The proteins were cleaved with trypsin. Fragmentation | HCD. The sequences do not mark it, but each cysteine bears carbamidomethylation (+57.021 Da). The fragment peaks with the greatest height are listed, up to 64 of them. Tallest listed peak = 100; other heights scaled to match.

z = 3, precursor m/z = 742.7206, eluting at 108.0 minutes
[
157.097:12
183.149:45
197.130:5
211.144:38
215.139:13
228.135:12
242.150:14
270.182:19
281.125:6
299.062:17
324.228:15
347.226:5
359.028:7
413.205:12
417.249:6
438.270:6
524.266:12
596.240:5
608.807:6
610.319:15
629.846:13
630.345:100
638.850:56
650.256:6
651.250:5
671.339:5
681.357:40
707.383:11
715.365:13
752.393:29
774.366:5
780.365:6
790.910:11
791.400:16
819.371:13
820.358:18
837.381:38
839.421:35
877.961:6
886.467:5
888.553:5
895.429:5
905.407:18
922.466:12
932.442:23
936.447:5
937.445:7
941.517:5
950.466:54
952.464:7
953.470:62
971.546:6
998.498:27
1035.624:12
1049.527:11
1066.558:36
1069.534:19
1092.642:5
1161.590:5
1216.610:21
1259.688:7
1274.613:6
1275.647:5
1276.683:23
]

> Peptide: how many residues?
20 amino acid residues.

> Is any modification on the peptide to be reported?
Yes, the peptide has oxidation on M4.

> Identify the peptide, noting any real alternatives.
QIYM[Oxidation]DLGIPILNSAASYNVK [0.99]

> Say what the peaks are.
183.15,internal IP-CO
211.14,internal IP
228.14,internal LN
242.15,b2
324.23,internal IPI
438.27,internal PILN
610.32,y5
629.85,y12-H2O++
638.85,y12++
650.26,b5-NH3
681.36,y6
752.39,y7
780.37,b6
819.37,b7-H2O
820.36,b7-NH3
837.38,b7
839.42,y8
886.47,b8-CH4SO
922.47,a8
936.45,y9-NH3
950.47,b8
953.47,y9
1049.53,y10-NH3
1066.56,y10
1276.68,y12

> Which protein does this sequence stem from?
AT-rich interactive domain-containing protein 4A (ARID4A, P29374), residues 367 to 386.

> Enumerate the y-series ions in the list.
y5, y6, y7, y8, y9, y10 and y12.

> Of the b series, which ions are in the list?
b2, b6, b7 and b8.

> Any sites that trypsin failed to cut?
None.